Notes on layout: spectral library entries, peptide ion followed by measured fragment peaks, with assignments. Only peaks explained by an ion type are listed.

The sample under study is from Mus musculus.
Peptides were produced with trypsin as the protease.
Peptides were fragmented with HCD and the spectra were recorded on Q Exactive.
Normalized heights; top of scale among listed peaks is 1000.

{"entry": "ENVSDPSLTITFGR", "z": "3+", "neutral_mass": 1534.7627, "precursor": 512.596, "Mz": [120.081, 158.092, 167.081, 173.129, 175.119, 185.092, 187.145, 201.123, 215.117, 215.139, 226.082, 227.067, 232.141, 244.092, 325.151, 379.208, 412.182, 480.256, 487.276, 593.343, 694.388, 807.468, 894.513], "rel_int": [435, 86, 64, 58, 371, 111, 356, 296, 68, 221, 211, 74, 62, 116, 223, 264, 66, 1000, 231, 436, 594, 118, 61], "ann": ["F immonium", "y1-NH3", "int PS-H2O", "int SL-CO", "y1", "int PS", "int LT-CO", "int SL", "y2-NH3", "int LT", "b2-H2O", "b2-NH3", "y2", "b2", "b3-H2O", "y3", "b4-H2O", "y4", "y9-H2O^2+", "y5", "y6", "y7", "y8"]}
Conf.: very strong, 99%

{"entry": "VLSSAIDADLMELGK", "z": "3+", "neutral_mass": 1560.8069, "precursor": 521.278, "Mz": [129.102, 130.087, 147.113, 159.077, 183.113, 185.165, 187.071, 201.123, 204.134, 213.160, 228.098, 229.118, 246.109, 261.090, 302.099, 317.216, 359.193, 428.250, 440.252, 446.263, 458.260, 577.303, 690.385, 805.416, 991.485], "rel_int": [150, 59, 137, 342, 89, 578, 132, 206, 689, 164, 393, 198, 186, 198, 162, 610, 141, 320, 200, 589, 365, 1000, 532, 563, 142], "ann": ["y1-H2O", "y1-NH3", "y1", "int SA", "int LS-H2O", "a2", "int DA", "int LS", "y2", "b2", "int SSA-H2O", "int ID", "int SSA", "int ME", "int DAD", "y3", "int LSSA", "y4-H2O", "b5-H2O", "y4", "b5", "y5", "y6", "y7", "y9"]}
Conf.: very strong, 99%